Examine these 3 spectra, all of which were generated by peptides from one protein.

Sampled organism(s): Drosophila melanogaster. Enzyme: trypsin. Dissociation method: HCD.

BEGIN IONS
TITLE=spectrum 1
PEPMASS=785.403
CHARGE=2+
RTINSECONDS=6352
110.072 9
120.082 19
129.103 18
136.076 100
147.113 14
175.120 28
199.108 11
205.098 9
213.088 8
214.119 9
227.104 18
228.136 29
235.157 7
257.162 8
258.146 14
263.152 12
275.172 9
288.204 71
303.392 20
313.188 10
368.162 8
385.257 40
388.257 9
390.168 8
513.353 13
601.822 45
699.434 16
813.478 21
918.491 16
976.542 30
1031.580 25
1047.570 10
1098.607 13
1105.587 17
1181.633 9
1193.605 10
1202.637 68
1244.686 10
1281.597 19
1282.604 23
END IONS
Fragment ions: 175.120 is y1, 288.204 is y2, 385.257 is y3, 513.353 is y4, 699.434 is y5, 813.478 is y6, 976.542 is y7, 1105.587 is y8, 1202.637 is y9, 601.822 is y9(2+), 205.098 is b2, 368.162 is b3, 1282.604 is b10, 199.108 is internal PE-28, 227.104 is internal PE, 390.168 is internal YPE, 120.082 is immonium F, 136.076 is immonium Y
Possible identities:
#1 FGYPEYNWKPLR, 0.99
Probably co-isolated: LNVNVISDTQVLQK [z=2] - 147.113 is y1, 228.136 is b2, 275.172 is y2, 388.257 is y3, 918.491 is y8, 1031.580 is y9, 1244.686 is y11

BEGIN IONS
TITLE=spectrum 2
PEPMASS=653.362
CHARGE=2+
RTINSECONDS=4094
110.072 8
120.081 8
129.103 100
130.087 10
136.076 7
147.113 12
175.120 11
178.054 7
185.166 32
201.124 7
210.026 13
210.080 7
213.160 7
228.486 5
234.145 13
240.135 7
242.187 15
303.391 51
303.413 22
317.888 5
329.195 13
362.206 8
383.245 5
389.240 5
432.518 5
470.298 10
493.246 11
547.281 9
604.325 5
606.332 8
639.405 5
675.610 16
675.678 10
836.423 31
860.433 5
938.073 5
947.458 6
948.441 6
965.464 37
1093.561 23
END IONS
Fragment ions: 147.113 is y1, 234.145 is y2, 362.206 is y3, 493.246 is y4, 606.332 is y5, 836.423 is y7, 965.464 is y8, 1093.561 is y9, 547.281 is y9(2+), 213.160 is b2, 470.298 is b4, 129.103 is y1-18, 130.087 is y1-17, 947.458 is y8-18, 948.441 is y8-17, 185.166 is a2
Possible identities:
#1 VLKETELMQSK, 0.99

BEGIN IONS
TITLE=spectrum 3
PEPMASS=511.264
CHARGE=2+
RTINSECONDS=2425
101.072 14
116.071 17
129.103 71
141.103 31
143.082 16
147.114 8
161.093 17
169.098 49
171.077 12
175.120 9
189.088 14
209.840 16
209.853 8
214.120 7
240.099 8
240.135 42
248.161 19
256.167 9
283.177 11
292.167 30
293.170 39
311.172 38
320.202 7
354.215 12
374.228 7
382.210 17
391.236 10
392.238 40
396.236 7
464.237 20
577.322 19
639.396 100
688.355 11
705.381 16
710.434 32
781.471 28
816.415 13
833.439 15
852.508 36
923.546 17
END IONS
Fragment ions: 147.114 is y1, 248.161 is y2, 464.237 is y4, 577.322 is y5, 705.381 is y6, 833.439 is y7, 189.088 is b2, 129.103 is y1-18, 688.355 is y6-17, 816.415 is y7-17, 171.077 is b2-18, 161.093 is a2, 101.072 is immonium Q
Possible identities:
#1 STQQLSETK, 0.99

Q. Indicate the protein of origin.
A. Large ribosomal subunit protein bL32m (mRpL32, Q9V9Z1).

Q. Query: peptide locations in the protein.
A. FGYPEYNWKPLR (76-87), VLKETELMQSK (115-125), STQQLSETK (179-187).

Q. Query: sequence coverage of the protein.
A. The protein has 195 residues and they cover 32 of them (16%).